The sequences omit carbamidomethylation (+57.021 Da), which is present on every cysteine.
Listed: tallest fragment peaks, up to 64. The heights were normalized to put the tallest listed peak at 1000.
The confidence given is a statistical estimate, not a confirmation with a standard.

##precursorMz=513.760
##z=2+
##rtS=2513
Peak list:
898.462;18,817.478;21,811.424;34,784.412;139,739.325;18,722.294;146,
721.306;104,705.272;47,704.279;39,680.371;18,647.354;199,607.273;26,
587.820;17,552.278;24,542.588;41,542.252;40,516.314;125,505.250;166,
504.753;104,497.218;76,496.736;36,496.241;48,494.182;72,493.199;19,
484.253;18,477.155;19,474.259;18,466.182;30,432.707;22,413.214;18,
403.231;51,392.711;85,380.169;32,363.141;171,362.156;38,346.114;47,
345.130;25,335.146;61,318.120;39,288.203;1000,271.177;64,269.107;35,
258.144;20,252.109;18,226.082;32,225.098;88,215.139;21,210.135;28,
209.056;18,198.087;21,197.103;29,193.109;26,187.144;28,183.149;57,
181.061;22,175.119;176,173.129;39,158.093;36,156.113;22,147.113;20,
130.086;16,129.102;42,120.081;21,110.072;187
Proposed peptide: QNHMLDLR - 99%
Calculated mass: 1025.5076 Da
Explained intensity: 74%
Cleavages seen: 7 of 7
Source protein: Glucokinase regulatory protein (GCKR, Q14397)
Protein positions: 502-509
Order taken from the database: none
Assignments: 288.203: y2, 647.354: y5, 110.072: imm. H, 175.119: y1, 363.141: b3-NH3, 505.250: precursor-NH3^2, 722.294: b6-NH3, 784.412: y6, 516.314: y4, 504.753: precursor-H2O^2, 721.306: b6-H2O, 225.098: b2-H2O, 392.711: y6^2, 497.218: internal HMLD, 494.182: b4-NH3, 271.177: y2-NH3, 403.231: y3, 362.156: b3-H2O, 158.093: y1-NH3, 269.107: internal HM, 226.082: b2-NH3, 380.169: b3, 493.199: b4-H2O, 739.325: b6, 898.462: y7, 252.109: internal NH

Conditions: The specimen is from Homo sapiens. The data were collected using HCD fragmentation.